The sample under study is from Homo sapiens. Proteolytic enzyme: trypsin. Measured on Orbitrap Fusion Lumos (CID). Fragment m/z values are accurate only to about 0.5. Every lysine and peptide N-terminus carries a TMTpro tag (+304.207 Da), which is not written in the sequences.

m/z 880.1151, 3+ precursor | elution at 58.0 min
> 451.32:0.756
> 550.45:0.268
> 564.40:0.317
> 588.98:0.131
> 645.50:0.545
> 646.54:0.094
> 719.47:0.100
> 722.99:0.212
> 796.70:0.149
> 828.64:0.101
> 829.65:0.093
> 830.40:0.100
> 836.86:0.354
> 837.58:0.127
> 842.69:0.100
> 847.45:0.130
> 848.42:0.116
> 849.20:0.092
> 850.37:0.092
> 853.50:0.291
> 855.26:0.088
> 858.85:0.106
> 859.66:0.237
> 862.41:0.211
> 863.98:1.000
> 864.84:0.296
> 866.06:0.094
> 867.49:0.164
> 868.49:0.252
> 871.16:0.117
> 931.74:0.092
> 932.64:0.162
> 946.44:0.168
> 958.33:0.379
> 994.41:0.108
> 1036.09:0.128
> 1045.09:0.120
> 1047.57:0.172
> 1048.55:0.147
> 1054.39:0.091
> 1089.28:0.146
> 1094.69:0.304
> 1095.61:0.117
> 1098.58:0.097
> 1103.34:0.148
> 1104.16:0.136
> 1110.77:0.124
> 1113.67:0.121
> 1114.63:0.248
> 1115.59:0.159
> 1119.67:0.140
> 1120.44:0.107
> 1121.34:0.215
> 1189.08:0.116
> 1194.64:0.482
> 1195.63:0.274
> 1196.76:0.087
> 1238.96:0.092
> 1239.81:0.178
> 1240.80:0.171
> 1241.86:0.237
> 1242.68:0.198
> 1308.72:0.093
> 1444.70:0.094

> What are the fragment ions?
451.32 = y1 +K, 550.45 = y2 +V, 867.49 = y5 +STE, 1444.70 = y10, 722.99 = y10^2+, 796.70 = y11^2+ +F, 946.44 = b6, 1047.57 = b7 +T, 1194.64 = b8 +F, 1094.69 = b17^2+, 1036.09 = b16-H2O^2+, 1045.09 = b16^2+ or y16-H2O^2+, 1195.63 = b8 iso1

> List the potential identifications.
QVEDGLTFPDYSDSTEVK 0.99